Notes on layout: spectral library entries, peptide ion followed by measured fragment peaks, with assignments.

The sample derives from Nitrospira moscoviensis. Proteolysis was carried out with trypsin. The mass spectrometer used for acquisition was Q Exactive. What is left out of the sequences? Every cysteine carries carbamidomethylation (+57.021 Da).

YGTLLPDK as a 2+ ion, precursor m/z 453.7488
• 70.066: 104 <immonium P>
• 72.081: 38
• 74.060: 46 <immonium T>
• 84.081: 64 <immonium K-17>
• 86.097: 422 <immonium L/I>
• 110.071: 65
• 113.071: 39
• 129.102: 99 <y1-18>
• 130.086: 57 <y1-17>
• 131.081: 107 <GT-28 internal>
• 136.075: 1000 <immonium Y>
• 141.065: 48 <GT-18 internal>
• 147.043: 38
• 147.112: 126 <y1>
• 148.075: 42
• 159.076: 87 <GT internal>
• 175.118: 111
• 187.143: 54 <TL-28 internal>
• 193.096: 71 <a2>
• 201.123: 40
• 213.086: 48 <PD internal>
• 215.138: 52 <TL internal>
• 221.091: 111 <b2>
• 249.159: 62
• 254.148: 93 <GTL-18 internal>
• 256.091: 53
• 262.139: 67 <y2>
• 272.159: 40 <GTL internal>
• 274.102: 50
• 341.180: 46 <y3-18>
• 359.191: 452 <y3>
• 363.212: 49 <y7-18^2>
• 389.255: 57
• 472.274: 85 <y4>
• 491.237: 41
• 520.289: 112
• 630.354: 48
• 633.373: 68
• 743.425: 54 <y7>
• 748.399: 63
Assignment confidence: high

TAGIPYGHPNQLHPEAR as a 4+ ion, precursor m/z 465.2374
• 129.102: 157
• 136.075: 115 <immonium Y>
• 143.117: 623
• 145.096: 1000 <a2>
• 167.092: 200 <GH-28 internal>
• 173.091: 520 <b2>
• 175.118: 284 <y1>
• 195.087: 169 <GH internal>
• 199.179: 128
• 212.101: 130 <b3-18>
• 219.148: 119
• 223.062: 139
• 230.112: 462 <b3>
• 233.128: 314
• 236.627: 103 <y4^2>
• 246.154: 408 <y2>
• 340.163: 162
• 343.184: 223
• 360.028: 131
• 361.025: 367
• 386.145: 124
• 427.208: 185
• 431.085: 123
• 455.200: 170 <PYGH internal>
• 459.265: 112
• 472.242: 670
• 502.271: 130
• 505.917: 170 <y13^3>
• 506.251: 175 <y13^3 isotope>
• 531.274: 431 <y9^2>
• 571.352: 173
• 609.307: 303 <y5>
• 628.316: 135 <y11^2>
• 685.358: 197
• 709.849: 133 <y12^2>
• 710.349: 142 <y12^2 isotope>
• 722.390: 154 <y6>
• 758.874: 105
• 907.443: 124
• 1061.543: 487 <y9>
Assignment confidence: high

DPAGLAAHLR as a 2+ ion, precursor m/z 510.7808
• 72.081: 81
• 72.086: 84
• 84.081: 143
• 86.097: 1000 <immonium L/I>
• 104.053: 101
• 110.071: 112 <immonium H>
• 129.102: 237
• 141.101: 135 <PA-28 internal>
• 147.112: 104
• 153.101: 366
• 167.081: 82
• 169.096: 119 <PA internal>
• 175.118: 220 <y1>
• 183.148: 155
• 185.091: 582 <a2>
• 201.104: 529
• 211.143: 107
• 213.086: 494 <b2>
• 226.117: 95 <PAG internal>
• 229.099: 263
• 244.164: 389
• 266.111: 198 <b3-18>
• 284.123: 210 <b3>
• 288.201: 69 <y2>
• 341.144: 310 <b4>
• 410.237: 117 <PAGLA internal>
• 425.260: 117 <y3>
• 428.248: 224
• 453.266: 111 <y9^2>
• 453.718: 266
• 496.297: 208 <y4>
• 515.279: 185
• 567.333: 485 <y5>
• 678.342: 479
• 680.426: 132
• 737.437: 667 <y7>
• 808.474: 330 <y8>
• 809.365: 292
• 810.381: 160
• 906.429: 125
Assignment confidence: high